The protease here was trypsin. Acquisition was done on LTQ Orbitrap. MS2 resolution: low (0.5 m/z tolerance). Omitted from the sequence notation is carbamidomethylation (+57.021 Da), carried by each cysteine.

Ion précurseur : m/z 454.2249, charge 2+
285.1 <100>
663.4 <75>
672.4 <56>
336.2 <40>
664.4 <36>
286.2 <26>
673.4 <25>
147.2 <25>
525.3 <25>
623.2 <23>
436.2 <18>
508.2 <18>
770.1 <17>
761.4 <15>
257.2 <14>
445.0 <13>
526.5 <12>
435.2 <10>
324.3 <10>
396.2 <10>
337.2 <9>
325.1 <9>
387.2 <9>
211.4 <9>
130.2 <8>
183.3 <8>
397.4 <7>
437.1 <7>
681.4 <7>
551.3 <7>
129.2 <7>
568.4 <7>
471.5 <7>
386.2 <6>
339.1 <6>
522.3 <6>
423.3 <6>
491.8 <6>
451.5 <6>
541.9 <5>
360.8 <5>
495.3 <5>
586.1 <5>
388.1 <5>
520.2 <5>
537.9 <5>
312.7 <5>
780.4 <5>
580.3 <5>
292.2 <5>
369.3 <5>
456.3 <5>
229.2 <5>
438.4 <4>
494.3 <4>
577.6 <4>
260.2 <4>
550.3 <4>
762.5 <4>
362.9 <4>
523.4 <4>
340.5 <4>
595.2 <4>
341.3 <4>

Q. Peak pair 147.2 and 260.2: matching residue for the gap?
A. The spacing comes out at 113.0. That corresponds to leucine or isoleucine (L/I), residue mass 113.1.

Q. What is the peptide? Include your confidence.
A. HFS[+79.9663]VPLK (confidence 99%)

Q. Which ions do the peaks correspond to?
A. 147.2: y1 | 257.2: a2 | 260.2: y2 | 285.1: b2 | 445.0: parent-H2O++ | 456.3: y4 | 525.3: y5-H3PO4 | 550.3: b5-H3PO4 | 551.3: b4 | 623.2: y5 | 663.4: b6-H3PO4 | 664.4: b6-H3PO4 M+1 | 672.4: y6-H3PO4 | 673.4: y6-H3PO4 M+1 | 761.4: b6 | 762.5: b6 M+1

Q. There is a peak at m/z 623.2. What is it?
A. The annotation at m/z 623.2 is y5, which stands for the last 5 residues (SVPLK), charge 1+.

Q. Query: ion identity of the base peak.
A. The ion b2 gives the peak at m/z 285.1; it corresponds to the first 2 residues (HF), charge 1+.

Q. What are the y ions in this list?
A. y1, y2, y4 and y5.

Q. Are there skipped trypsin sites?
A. Zero missed sites.